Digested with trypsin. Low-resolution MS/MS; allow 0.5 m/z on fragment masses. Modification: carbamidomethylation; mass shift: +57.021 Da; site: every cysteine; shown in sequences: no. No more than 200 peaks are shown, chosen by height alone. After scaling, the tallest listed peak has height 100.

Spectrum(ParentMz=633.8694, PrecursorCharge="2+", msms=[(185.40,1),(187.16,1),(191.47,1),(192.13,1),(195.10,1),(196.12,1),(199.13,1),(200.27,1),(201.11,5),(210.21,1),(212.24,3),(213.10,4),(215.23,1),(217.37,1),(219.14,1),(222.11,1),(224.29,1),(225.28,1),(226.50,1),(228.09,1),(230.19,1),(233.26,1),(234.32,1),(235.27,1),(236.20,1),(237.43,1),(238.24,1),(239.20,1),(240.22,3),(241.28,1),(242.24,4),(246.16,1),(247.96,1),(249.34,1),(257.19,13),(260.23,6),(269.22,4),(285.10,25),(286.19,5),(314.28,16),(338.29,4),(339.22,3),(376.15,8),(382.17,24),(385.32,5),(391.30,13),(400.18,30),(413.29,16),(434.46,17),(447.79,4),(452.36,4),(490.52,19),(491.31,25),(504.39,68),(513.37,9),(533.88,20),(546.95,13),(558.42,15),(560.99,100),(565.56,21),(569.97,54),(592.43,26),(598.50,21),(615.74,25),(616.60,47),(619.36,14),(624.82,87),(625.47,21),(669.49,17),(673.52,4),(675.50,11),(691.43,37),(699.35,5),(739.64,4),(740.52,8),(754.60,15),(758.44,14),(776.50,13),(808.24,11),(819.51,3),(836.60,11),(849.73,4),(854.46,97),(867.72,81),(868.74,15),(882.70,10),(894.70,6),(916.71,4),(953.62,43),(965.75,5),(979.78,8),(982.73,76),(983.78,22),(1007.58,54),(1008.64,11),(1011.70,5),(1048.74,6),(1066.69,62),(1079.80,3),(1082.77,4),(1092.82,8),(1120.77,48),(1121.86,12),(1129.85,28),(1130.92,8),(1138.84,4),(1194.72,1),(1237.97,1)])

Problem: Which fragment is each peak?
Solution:
260.23 → y2
598.50 → y6
754.60 → y7
867.72 → y8
434.46 → y8^2
982.73 → y9
1129.85 → y10
565.56 → y10^2
285.10 → b2
400.18 → b3
513.37 → b4
669.49 → b5
894.70 → b8
1007.58 → b9
504.39 → b9^2
1120.77 → b10
560.99 → b10^2
242.24 → y2-H2O
413.29 → y4-NH3
849.73 → y8-H2O
965.75 → y9-NH3
382.17 → b3-H2O
819.51 → b7-H2O
257.19 → a2
1092.82 → a10
624.82 → p-H2O^2
868.74 → y8 13C
983.78 → y9 13C
1008.64 → b9 13C
1121.86 → b10 13C
1130.92 → y10 13C

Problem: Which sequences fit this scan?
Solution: HFDLRPAGIIK - 99%